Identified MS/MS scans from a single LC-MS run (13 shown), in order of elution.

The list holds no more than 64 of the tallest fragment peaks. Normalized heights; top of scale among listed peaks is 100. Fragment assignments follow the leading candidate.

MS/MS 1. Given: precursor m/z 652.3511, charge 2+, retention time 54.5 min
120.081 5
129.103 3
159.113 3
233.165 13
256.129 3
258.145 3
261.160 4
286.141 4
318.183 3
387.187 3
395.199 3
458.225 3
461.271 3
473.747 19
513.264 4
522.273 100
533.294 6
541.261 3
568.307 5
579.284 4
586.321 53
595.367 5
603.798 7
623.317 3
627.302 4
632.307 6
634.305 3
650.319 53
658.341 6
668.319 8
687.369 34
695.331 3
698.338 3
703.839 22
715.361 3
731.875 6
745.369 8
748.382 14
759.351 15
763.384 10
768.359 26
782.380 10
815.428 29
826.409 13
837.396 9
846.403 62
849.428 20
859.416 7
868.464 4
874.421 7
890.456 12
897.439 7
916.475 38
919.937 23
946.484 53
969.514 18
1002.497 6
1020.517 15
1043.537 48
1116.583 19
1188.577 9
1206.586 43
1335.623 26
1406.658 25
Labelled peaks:
ion	m/z
y(10)++	522.273
y(9)	946.484
y(10)	1043.537
y(8)	849.428
y(9)++	473.747
y(7)	748.382
a(2)	233.165
immonium F	120.081
internal PPTTTE	627.302
y(10)-H2O++	513.264
b(2)	261.160
y(1)-H2O	129.103
Interpretation: FLPPTTTEAQAK (90%)
Calculated mass: 1302.6820 Da; Precursor mass error: +4.4 ppm; Backbone bonds with an ion: 4 of 11; Source protein: H(+)-transporting two-sector ATPase (BN1205_077490, B6KAW0); Location: 585-596; Protein's organism: Toxoplasma gondii; Observed mass: 1302.688 Da

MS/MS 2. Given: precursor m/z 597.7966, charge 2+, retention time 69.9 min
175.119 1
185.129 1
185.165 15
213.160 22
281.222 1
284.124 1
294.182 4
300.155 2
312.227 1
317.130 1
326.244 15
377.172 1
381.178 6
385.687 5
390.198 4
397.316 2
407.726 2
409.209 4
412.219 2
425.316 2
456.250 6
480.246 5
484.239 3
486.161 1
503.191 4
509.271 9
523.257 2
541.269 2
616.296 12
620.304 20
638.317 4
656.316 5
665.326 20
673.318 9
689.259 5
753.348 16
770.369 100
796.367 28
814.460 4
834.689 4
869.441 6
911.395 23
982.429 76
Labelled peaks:
ion	m/z
y(9)	982.429
y(7)	796.367
y(8)	911.395
b(2)	213.160
y(6)	665.326
a(2)	185.165
y(4)	480.246
y(2)	294.182
y(3)	409.209
internal LAD	300.155
internal MGQ	317.130
internal LA	185.129
Interpretation: VLADMGQADFK (99%)
Calculated mass: 1193.5751 Da; Precursor mass error: +3.0 ppm; Backbone bonds with an ion: 7 of 10; Source protein: Elongation factor Tu (BN1205_072470, B9PLT1); Location: 188-198; Protein's organism: Toxoplasma gondii; Observed mass: 1193.579 Da

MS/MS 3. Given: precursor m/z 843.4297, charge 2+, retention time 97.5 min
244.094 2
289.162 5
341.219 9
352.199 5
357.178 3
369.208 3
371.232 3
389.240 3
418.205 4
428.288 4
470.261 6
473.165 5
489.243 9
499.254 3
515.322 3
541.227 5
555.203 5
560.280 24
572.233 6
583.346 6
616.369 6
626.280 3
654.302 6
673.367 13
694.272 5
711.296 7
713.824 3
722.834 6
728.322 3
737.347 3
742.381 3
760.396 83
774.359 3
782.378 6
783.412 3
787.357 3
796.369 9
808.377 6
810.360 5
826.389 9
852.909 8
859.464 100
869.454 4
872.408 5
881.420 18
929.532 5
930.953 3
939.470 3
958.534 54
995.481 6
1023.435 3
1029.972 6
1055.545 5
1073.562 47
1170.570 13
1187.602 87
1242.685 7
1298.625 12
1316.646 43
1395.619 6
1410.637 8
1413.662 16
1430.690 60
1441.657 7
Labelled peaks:
ion	m/z
y(9)	859.464
y(12)	1187.602
y(8)	760.396
y(14)	1430.690
y(10)	958.534
y(11)	1073.562
y(13)	1316.646
y(6)	560.280
y(14)-NH3	1413.662
y(7)	673.367
y(12)-NH3	1170.570
y(13)-H2O	1298.625
y(5)	489.243
b(7)-NH3	711.296
b(10)-H2O	995.481
b(4)-H2O	352.199
y(3)	289.162
b(8)-NH3	810.360
y(11)-H2O	1055.545
internal NEND	473.165
y(4)	418.205
b(7)	728.322
b(5)	499.254
internal VSIA	371.232
y(8)-H2O	742.381
internal NE	244.094
Interpretation: GVVNENDVVSIAAEGGR (99%)
Calculated mass: 1684.8380 Da; Precursor mass error: +4.0 ppm; Backbone bonds with an ion: 12 of 16; Source protein: Putative ClpB (TGRH88_005800, A0A7J6KGD7); Location: 995-1011; Protein's organism: Toxoplasma gondii; Observed mass: 1684.845 Da

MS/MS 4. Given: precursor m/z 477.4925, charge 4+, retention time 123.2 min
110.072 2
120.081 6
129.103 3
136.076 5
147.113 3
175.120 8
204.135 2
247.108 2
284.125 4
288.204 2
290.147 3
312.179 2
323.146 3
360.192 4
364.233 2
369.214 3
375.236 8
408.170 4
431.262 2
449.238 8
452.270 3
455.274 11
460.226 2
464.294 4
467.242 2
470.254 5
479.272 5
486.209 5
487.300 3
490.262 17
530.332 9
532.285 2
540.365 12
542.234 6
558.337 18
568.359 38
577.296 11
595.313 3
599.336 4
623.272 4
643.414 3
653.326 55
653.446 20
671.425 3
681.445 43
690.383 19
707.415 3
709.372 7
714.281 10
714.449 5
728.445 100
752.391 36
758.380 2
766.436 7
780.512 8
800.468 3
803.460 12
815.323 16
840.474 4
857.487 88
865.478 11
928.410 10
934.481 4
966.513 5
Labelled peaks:
ion	m/z
b(9)++	490.262
y(7)	815.323
y(6)	714.281
y(8)	928.410
y(1)	175.120
y(4)	542.234
b(4)	486.209
immonium Y	136.076
y(7)++	408.170
b(3)	323.146
y(2)	290.147
immonium H	110.072
Interpretation: GHQYPAVLLLTGDHDDR (90%)
Calculated mass: 1905.9333 Da; Precursor mass error: +4.0 ppm; Backbone bonds with an ion: 8 of 16; Source protein: Prolyl endopeptidase (BN1205_033470, B9QH13); Location: 741-757; Protein's organism: Toxoplasma gondii; Observed mass: 1905.941 Da
Probable second peptide in the scan: RAVGALLVYDVTR (3+, m/z 478.28): y(3) 375.236, b(5) 455.274, b(6) 568.359, y(5) 653.326, b(7) 681.445, y(6) 752.391, b(8) 780.512, y(7) 865.478

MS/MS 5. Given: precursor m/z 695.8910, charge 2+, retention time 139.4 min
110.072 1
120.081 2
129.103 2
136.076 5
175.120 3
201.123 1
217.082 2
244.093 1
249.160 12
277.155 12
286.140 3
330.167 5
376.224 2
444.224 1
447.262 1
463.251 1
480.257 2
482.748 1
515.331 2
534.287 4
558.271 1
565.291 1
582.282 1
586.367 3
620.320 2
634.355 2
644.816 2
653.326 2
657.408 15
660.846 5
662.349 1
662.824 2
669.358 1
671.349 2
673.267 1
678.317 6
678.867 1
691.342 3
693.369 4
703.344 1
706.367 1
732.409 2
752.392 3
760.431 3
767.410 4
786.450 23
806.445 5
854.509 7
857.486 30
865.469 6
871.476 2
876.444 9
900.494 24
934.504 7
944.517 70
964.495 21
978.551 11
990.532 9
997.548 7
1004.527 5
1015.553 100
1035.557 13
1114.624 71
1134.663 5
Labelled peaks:
ion	m/z
y(10)	1015.553
y(11)	1114.624
y(9)	944.517
y(8)	857.486
y(7)	786.450
y(6)	657.408
a(2)	249.160
b(2)	277.155
b(9)	876.444
y(10)-H2O	997.548
immonium Y	136.076
y(5)	586.367
y(1)	175.120
b(3)	376.224
y(4)	515.331
b(4)	447.262
Interpretation: YLVASAEAANILR (99%)
Calculated mass: 1389.7616 Da; Precursor mass error: +4.2 ppm; Backbone bonds with an ion: 9 of 12; Observed mass: 1389.767 Da
Probable second peptide in the scan: DGALTQLNVAFSR (2+, m/z 696.37): b(3) 244.093, y(4) 480.257, y(6) 693.369, y(9) 1035.557

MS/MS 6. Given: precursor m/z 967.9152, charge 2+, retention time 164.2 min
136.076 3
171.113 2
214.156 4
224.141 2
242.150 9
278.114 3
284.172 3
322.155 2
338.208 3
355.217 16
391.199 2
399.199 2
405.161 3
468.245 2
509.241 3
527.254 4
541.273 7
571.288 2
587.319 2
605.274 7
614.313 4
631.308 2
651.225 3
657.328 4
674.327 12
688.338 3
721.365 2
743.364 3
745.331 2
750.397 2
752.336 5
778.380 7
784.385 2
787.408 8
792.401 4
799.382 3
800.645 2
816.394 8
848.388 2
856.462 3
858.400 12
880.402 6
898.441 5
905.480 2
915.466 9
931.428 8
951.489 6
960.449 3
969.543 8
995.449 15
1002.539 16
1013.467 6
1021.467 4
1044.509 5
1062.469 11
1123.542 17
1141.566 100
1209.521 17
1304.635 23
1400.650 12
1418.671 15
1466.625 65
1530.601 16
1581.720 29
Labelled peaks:
ion	m/z
y(12)-CH4SO	1466.625
y(12)	1530.601
y(9)-CH4SO	1062.469
b(3)	242.150
y(8)-CH4SO	931.428
y(5)-CH4SO	541.273
y(5)	605.274
y(7)	880.402
y(6)	752.336
a(3)	214.156
y(6)-CH4SO	688.338
immonium Y	136.076
b(2)	171.113
b(3)-H2O	224.141
y(2)	322.155
Interpretation: AVAYPC(+57.02)FMDQFPADM(+15.99)R (90%)
Calculated mass: 1933.8161 Da; Precursor mass error: -0.1 ppm; Backbone bonds with an ion: 7 of 15; Source protein: DJ-1 family protein (BN1205_031580, B9PZH8); Location: 193-208; Protein's organism: Toxoplasma gondii; Observed mass: 1933.816 Da

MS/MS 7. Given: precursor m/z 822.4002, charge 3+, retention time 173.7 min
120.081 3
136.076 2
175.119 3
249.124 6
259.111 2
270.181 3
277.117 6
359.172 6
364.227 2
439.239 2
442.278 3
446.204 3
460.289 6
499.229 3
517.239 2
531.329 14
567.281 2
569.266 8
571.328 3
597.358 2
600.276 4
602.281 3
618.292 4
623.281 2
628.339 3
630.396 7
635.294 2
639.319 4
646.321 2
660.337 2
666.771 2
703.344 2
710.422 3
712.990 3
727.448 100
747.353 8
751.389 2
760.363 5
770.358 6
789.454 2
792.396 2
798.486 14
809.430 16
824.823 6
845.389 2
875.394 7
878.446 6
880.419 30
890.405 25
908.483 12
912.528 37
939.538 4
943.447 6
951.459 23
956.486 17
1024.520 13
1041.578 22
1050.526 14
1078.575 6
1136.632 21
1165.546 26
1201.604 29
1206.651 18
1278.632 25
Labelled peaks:
ion	m/z
y(7)	727.448
y(9)	912.528
y(11)	1201.604
y(10)	1041.578
y(8)	798.486
y(5)	531.329
y(6)	630.396
a(2)	249.124
b(2)	277.117
internal PFN	359.172
y(4)	460.289
internal PFNSAT	618.292
immonium F	120.081
internal PFNS	446.204
y(1)	175.119
y(4)-H2O	442.278
y(7)-NH3	710.422
y(7)++	364.227
internal PFNSA	517.239
b(2)-H2O	259.111
Interpretation: EFLPFNSATEQC(+57.02)ENAPVASVVR (90%)
Calculated mass: 2464.1693 Da; Precursor mass error: +3.8 ppm; Backbone bonds with an ion: 10 of 21; Source protein: Bacterial alpha-2-macroglobulin MG10 domain-containing protein (BN1205_038390, B9QNR2); Location: 2800-2821; Protein's organism: Toxoplasma gondii; Observed mass: 2464.179 Da

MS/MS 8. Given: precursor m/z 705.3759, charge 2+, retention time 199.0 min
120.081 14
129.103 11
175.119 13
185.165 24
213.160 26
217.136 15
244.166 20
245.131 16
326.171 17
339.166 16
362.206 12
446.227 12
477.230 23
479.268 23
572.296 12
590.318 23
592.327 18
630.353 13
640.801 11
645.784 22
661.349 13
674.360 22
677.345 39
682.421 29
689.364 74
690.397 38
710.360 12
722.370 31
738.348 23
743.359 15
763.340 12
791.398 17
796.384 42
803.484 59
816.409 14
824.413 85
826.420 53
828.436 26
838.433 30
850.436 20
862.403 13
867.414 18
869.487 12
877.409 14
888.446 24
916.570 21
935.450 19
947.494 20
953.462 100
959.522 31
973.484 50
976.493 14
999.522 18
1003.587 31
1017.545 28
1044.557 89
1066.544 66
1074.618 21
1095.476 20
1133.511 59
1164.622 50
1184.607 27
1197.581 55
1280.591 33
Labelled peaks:
ion	m/z
y(9)	953.462
y(8)	824.413
y(10)	1066.544
y(11)	1197.581
y(7)	677.345
b(2)	213.160
a(2)	185.165
y(5)	477.230
y(6)	590.318
y(9)-H2O	935.450
immonium F	120.081
y(6)-H2O	572.296
y(4)	362.206
y(1)-H2O	129.103
Interpretation: VIMLEFSLDSAGK (99%)
Calculated mass: 1408.7272 Da; Precursor mass error: +7.1 ppm; Backbone bonds with an ion: 8 of 12; Source protein: Immune mapped protein 2 N-terminal domain-containing protein (BN1205_078940, B6KAN6); Location: 205-217; Protein's organism: Toxoplasma gondii; Observed mass: 1408.737 Da

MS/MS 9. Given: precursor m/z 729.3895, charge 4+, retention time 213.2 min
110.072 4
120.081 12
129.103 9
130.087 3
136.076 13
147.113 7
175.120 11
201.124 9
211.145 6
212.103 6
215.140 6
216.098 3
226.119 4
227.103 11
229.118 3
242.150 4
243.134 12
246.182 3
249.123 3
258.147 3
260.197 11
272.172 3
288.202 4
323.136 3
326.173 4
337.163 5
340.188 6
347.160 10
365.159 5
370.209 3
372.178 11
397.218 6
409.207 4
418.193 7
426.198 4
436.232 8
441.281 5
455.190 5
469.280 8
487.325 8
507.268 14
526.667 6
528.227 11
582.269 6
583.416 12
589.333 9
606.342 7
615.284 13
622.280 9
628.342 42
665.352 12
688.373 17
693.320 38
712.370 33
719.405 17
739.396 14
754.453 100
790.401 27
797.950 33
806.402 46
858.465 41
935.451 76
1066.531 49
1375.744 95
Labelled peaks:
ion	m/z
y(13)++	754.453
b(8)	935.451
b(7)	806.402
y(17)+++	628.342
b(6)	693.320
y(14)++	797.950
immonium Y	136.076
y(5)	583.416
internal IE	243.134
y(2)	260.197
internal EP	227.103
b(6)++	347.160
internal ID-CO	201.124
y(1)-H2O	129.103
b(5)	622.280
y(1)	147.113
internal IE-CO	215.140
internal IEP	340.188
internal PI	211.145
internal PN	212.103
internal ID	229.118
y(1)-NH3	130.087
Interpretation: KTDNYAIEPNSSSPPIDTSKWPLLLK (90%)
Calculated mass: 2913.5124 Da; Precursor mass error: +5.7 ppm; Backbone bonds with an ion: 10 of 25; Source protein: Centromere/microtubule binding protein,putative (BN1205_031650, B9PZG9); Location: 24-49; Protein's organism: Toxoplasma gondii; Observed mass: 2913.529 Da

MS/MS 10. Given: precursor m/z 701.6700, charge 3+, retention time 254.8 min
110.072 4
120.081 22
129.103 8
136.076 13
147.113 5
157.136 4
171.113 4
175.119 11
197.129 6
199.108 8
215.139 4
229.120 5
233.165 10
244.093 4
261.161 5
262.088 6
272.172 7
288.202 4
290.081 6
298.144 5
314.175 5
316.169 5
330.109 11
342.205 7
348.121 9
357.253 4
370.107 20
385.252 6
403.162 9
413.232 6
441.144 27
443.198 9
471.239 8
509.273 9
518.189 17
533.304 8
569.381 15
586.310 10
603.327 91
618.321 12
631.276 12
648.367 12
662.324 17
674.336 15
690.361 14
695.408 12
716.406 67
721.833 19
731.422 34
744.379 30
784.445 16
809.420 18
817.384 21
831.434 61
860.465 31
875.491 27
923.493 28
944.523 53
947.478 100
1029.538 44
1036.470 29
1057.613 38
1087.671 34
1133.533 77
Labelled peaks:
ion	m/z
y(9)	1133.533
y(8)	1036.470
b(4)	518.189
b(5)	631.276
b(3)	403.162
y(1)-H2O	129.103
b(2)	290.081
a(2)	262.088
y(1)	147.113
y(2)-NH3	316.169
Interpretation: C(+57.02)ELDLLPEPTMDLNEWK (90%)
Calculated mass: 2101.9700 Da; Precursor mass error: +8.6 ppm; Backbone bonds with an ion: 7 of 16; Source protein: Elongation factor 1-gamma, putative (BN1205_007630, B9Q2T3); Location: 236-252; Protein's organism: Toxoplasma gondii; Observed mass: 2101.988 Da

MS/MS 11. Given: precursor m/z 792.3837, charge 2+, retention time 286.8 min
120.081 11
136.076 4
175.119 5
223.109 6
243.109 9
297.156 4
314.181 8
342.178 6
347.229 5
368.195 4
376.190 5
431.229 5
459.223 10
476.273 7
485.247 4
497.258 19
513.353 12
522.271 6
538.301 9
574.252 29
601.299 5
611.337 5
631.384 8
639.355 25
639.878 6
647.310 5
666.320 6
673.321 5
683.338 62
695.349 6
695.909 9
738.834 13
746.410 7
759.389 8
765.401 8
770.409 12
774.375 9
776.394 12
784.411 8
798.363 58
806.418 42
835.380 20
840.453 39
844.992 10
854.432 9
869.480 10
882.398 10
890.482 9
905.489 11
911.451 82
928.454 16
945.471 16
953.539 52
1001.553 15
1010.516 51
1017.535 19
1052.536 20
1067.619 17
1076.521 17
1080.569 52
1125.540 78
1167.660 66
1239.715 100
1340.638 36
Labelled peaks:
ion	m/z
y(7)	911.451
y(9)	1125.540
y(5)	683.338
y(6)	798.363
y(8)	1010.516
b(5)	574.252
y(4)	497.258
immonium F	120.081
b(4)	459.223
y(5)-NH3	666.320
a(4)	431.229
b(6)	673.321
y(1)	175.119
internal FLD	376.190
Interpretation: (-17.03)-QSFLDVLDWGHQR (99%)
Calculated mass: 1582.7528 Da; Precursor mass error: +0.0 ppm; Backbone bonds with an ion: 7 of 12; Source protein: Translocation protein SEC62 (BN1205_014210, A0A0F7UQZ1); Location: 269-281; Protein's organism: Toxoplasma gondii; Observed mass: 1582.753 Da

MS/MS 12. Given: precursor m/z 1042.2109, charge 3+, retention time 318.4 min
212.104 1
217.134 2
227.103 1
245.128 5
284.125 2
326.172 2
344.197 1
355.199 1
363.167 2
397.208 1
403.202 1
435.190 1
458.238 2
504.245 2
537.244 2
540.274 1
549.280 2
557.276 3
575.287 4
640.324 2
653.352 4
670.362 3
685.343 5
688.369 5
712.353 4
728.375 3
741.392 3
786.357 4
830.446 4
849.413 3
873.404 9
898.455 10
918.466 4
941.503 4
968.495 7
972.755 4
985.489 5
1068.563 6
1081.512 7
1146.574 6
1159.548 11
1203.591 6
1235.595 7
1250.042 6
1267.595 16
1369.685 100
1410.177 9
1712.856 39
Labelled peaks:
ion	m/z
y(13)	1369.685
y(16)	1712.856
y(11)	1159.548
y(8)	898.455
b(7)	688.369
y(13)++	685.343
y(9)	985.489
internal PF	245.128
b(9)	830.446
y(6)	712.353
b(6)	575.287
b(8)-H2O	741.392
b(7)-H2O	670.362
b(6)-H2O	557.276
y(5)	549.280
internal PEV	326.172
internal GPE	284.125
b(5)	504.245
internal PF-CO	217.134
internal PE	227.103
internal VPF	344.197
internal SLGP	355.199
internal ALAM(+15.99)	403.202
y(7)-H2O++	397.208
Interpretation: TALAM(+15.99)AIAASLGPEVPFVPLSSSSVYSSEVK (90%)
Calculated mass: 3123.6050 Da; Precursor mass error: +1.9 ppm; Backbone bonds with an ion: 11 of 30; Source protein: RuvB-like helicase (BN1205_070360, B6KS88); Location: 114-144; Protein's organism: Toxoplasma gondii; Observed mass: 3123.611 Da

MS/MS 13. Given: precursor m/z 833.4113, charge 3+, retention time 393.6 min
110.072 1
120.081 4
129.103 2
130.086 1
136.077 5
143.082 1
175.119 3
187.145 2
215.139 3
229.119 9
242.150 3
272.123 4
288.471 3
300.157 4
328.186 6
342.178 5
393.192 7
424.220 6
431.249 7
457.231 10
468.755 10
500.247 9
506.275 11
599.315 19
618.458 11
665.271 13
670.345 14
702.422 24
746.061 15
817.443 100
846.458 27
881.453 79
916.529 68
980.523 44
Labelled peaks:
ion	m/z
y(7)	881.453
y(8)-CH4SO	916.529
y(8)	980.523
b(7)	670.345
y(4)	506.275
b(4)	457.231
b(2)	229.119
y(3)	393.192
b(3)	328.186
immonium Y	136.077
internal EAA	272.123
immonium F	120.081
internal VEA	300.157
y(1)	175.119
Interpretation: EVVEAAAAEDAYDALVDFLLM(+15.99)AR (90%)
Calculated mass: 2497.2047 Da; Precursor mass error: +3.0 ppm; Backbone bonds with an ion: 9 of 22; Source protein: Clathrin heavy chain (BN1205_084360, B9PTE8); Location: 1176-1198; Protein's organism: Toxoplasma gondii; Observed mass: 2497.212 Da

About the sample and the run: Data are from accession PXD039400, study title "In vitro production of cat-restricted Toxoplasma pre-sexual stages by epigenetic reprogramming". Species listed for the study: Homo sapiens and Toxoplasma gondii RH. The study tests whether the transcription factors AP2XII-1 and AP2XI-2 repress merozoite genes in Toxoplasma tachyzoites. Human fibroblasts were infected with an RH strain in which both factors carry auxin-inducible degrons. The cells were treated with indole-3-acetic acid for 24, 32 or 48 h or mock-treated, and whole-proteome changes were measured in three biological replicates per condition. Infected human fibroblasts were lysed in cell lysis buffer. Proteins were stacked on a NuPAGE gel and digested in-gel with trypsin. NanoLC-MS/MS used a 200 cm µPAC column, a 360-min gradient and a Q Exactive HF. Sample conditions: strain: RH AP2XII-1 mAID / AP2XI-2 mAID; material: infected human foreskin fibroblast cells; genotype: AP2XII-1 and AP2XI-2 conditional double knockdown (auxin-inducible degron); treatment: indole-3-acetic acid (AP2 depletion); time: 48 h; medium: DMEM with 10% fetal bovine serum. Protein digestion was performed with trypsin. Note that the instrument was Q Exactive HF.